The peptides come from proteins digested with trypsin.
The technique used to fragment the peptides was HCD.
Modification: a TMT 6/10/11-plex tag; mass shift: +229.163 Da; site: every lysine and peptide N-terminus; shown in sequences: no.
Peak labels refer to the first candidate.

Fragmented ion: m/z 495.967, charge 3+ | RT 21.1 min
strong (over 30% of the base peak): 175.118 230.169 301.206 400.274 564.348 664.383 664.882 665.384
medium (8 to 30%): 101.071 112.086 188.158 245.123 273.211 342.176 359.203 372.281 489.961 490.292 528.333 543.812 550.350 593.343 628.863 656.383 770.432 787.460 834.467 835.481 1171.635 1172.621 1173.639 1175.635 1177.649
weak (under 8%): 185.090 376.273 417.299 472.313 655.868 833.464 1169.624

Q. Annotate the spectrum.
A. 175.118: y1, 359.203: y3, 543.812: y7++, 593.343: y8++, 301.206: b1, 400.274: b2, 528.333: b3, 656.383: b4, 770.432: b5, 564.348: b6++, 245.123: y2-NH3, 342.176: y3-NH3, 273.211: a1, 372.281: a2, 489.961: p-H2O+++, 490.292: p-NH3+++, 101.071: immonium Q, 112.086: immonium R-NH3, 230.169: tag ion

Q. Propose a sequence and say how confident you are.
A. AVQQNKPSR (confidence 90%)

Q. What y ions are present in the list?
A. y1, y3, y7 and y8.

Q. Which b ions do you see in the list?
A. b1, b2, b3, b4, b5 and b6.

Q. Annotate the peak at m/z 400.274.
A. m/z 400.274 represents b2, namely the first 2 residues (AV), charge 1+.